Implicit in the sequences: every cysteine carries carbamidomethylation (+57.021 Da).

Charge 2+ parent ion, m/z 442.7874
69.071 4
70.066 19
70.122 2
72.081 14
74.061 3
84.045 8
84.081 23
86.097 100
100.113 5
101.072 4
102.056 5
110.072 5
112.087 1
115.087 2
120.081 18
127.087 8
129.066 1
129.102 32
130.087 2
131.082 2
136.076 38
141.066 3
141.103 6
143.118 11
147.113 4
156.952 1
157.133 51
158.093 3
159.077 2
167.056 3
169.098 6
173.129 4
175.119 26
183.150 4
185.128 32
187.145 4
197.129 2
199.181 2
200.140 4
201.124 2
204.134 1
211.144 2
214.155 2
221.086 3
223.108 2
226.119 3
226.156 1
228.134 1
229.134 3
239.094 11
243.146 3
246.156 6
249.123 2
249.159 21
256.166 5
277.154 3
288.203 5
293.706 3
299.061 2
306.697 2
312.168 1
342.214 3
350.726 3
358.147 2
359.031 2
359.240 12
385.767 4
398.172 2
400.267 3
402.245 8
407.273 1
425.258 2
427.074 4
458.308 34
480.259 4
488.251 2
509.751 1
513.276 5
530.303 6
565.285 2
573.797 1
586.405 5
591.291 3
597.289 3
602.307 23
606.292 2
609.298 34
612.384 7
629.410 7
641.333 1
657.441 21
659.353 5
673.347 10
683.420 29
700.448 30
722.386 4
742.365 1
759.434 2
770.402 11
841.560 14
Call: ALAK[Carbamyl]VLAR
Probability correct: 0.90
Modified residues: carbamylation on K4 | Molecular formula: C39H73N13O10 | Calculated mass: 883.5603 Da | Matched intensity: 43% | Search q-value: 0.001 | Order taken from the database: none
Fragment assignments:
86.097,L/I immonium
157.133,a2
458.308,y4
185.128,b2
700.448,y6
683.420,y6-NH3
175.119,y1
72.081,V immonium
359.240,y3
612.384,y5-NH3
629.410,y5
246.156,y2
256.166,b3
158.093,y1-NH3
342.214,y3-NH3
350.726,y6++
243.146,int AK[Carbamyl]
306.697,y5-NH3++
112.087,R-NH3 immonium
407.273,y7++

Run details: The sample comes from Pseudomonas aeruginosa BWHPSA046. Recorded for this sample: strain: PAO1; material: total cell lysate; extract: streptavidin enrichment of desthiobiotin-clicked proteins. Proteolysis was carried out with trypsin. Data were collected on Q Exactive Plus. These are deconvoluted peaks, so an ion of higher charge, the precursor included, can appear at its 1+ m/z.